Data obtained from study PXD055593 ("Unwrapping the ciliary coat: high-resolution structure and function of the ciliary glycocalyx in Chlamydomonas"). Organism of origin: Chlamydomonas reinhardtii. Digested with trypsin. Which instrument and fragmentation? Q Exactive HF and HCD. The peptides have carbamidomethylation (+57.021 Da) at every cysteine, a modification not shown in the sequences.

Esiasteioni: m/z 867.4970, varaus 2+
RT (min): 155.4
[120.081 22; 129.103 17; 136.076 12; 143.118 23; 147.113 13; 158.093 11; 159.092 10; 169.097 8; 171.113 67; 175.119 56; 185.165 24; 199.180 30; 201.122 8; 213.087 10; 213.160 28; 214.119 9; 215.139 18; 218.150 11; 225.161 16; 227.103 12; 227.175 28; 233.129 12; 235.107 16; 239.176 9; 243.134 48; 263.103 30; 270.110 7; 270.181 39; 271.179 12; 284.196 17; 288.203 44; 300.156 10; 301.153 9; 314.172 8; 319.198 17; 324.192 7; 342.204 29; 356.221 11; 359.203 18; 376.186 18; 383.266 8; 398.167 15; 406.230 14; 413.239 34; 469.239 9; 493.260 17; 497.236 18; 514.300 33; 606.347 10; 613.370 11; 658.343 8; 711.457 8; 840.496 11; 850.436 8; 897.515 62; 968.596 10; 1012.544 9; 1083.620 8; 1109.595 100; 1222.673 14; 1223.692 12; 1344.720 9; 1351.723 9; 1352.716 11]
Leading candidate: VAVLELPDGGAVVPELR
Confidence: 99%
Share of listed intensity explained: 64% | Bond coverage: 12 of 16 | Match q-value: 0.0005 | Source protein: adenylate kinase (CHLRE_12g519950v5, A0A2K3D425) | Residues: 883-899 | Order not fixed by the main ion series: V1-A2, G10-V12, P14-E15
Fragment matches: y11 at 1109.60; b2 at 171.11; y9 at 897.52; y1 at 175.12; int. LE at 243.13; y2 at 288.20; b3 at 270.18; int. AVLE at 413.24; y4 at 514.30; int. VLE at 342.20; int. VL at 213.16; int. VL-CO at 185.17; a2 at 143.12; int. PDGGAV at 497.24; int. LE-CO at 215.14; int. AVL at 284.20; int. PDGGA at 398.17; y12 at 1222.67; y2-NH3 at 271.18; int. PE at 227.10; int. LEL at 356.22; y8 at 840.50; y1-NH3 at 158.09; y5 at 613.37; y13 iso1 at 1352.72; int. PD at 213.09; y10 at 1012.54; y13 at 1351.72; b4 at 383.27; int. PDG at 270.11; int. VLE-H2O at 324.19